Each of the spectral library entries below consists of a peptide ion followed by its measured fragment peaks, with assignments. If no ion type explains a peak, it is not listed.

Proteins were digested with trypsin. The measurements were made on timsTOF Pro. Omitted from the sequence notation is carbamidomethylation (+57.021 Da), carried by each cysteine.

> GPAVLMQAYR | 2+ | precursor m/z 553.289
<peaks>
(297.1904, 93) a4
(325.1823, 65) b4
(338.1776, 20) y2
(392.1904, 21) y3-NH3
(409.2170, 39) y3
(520.2473, 33) y4-NH3
(537.2759, 163) y4
(544.2809, 22) precursor-H2O++
(668.3087, 605) y5
(781.3914, 1000) y6
(880.4622, 452) y7
(951.4987, 346) y8
</peaks>
P(correct): 0.99

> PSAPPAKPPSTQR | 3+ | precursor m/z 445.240
<peaks>
(266.1479, 178) internal-APP
(286.1427, 54) y5-NH3++
(383.1920, 61) internal-PPST
(394.2385, 133) internal-PPAK
(407.2267, 82) y7++
(474.2280, 64) y4-NH3
(539.8021, 69) y10++
(570.2925, 161) y5-H2O
(588.3043, 849) y5
(588.3449, 61) internal-PPAKPP
(667.3458, 168) y6-H2O
(668.3242, 136) y6-NH3
(685.3561, 1000) y6
(796.4250, 85) y7-NH3
(813.4504, 82) y7
(981.5373, 271) y9
</peaks>
P(correct): 0.99

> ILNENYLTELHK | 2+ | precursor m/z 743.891
<peaks>
(284.1686, 406) y2
(341.2146, 216) b3
(357.1708, 157) internal-LNE
(358.1333, 149) internal-NEN
(397.2513, 227) y3
(407.1484, 75) internal-ENY
(442.2602, 114) a4
(470.2540, 228) b4
(471.2121, 89) internal-LNEN
(508.2816, 148) y4-H2O
(526.2912, 304) y4
(567.2715, 117) b5-NH3
(584.2977, 117) b5
(621.8000, 88) y10-H2O++
(622.2947, 265) y10-NH3++
(627.3405, 913) y5
(630.8098, 484) y10++
(631.3102, 666) y10++ M+1
(678.3435, 152) y11-H2O++
(678.8379, 174) y11-NH3++
(687.3492, 402) y11++
(719.3603, 146) a6
(722.4066, 159) y6-H2O
(730.3323, 116) b6-NH3
(734.8861, 85) precursor-H2O++
(735.3793, 536) precursor-NH3++
(740.4193, 1000) y6
(747.3588, 171) b6
(843.4194, 146) b7-NH3
(885.4781, 98) y7-H2O
(903.4843, 807) y7
(999.5062, 71) y8-H2O
(1017.5261, 787) y8
(1146.5704, 624) y9
(1260.6123, 673) y10
(1261.6147, 690) y10 M+1
</peaks>
P(correct): 0.99

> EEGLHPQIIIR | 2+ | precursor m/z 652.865
<peaks>
(251.1474, 26) internal-LH
(316.1165, 36) b3
(370.2385, 40) y6++
(401.2837, 23) y3
(411.1807, 39) b4-H2O
(438.7693, 100) y7++
(523.8292, 89) y9++
(565.8026, 23) b10++
(566.2469, 153) b5
(588.3389, 48) y10++
(642.4168, 97) y5
(643.8608, 232) precursor-H2O++
(739.4753, 1000) y6
(876.5248, 52) y7
(1046.6416, 32) y9
</peaks>
P(correct): 0.99

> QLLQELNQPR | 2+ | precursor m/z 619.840
<peaks>
(242.1516, 124) b2
(338.2011, 164) b3-NH3
(514.2695, 387) y4
(610.8387, 1000) precursor-H2O++
(627.3529, 730) y5
(739.3625, 192) y6-NH3
(756.3916, 828) y6
(867.4308, 396) y7-NH3
(884.4463, 978) y7
(950.4873, 99) b8-NH3
(997.5344, 84) y8
</peaks>
P(correct): 0.99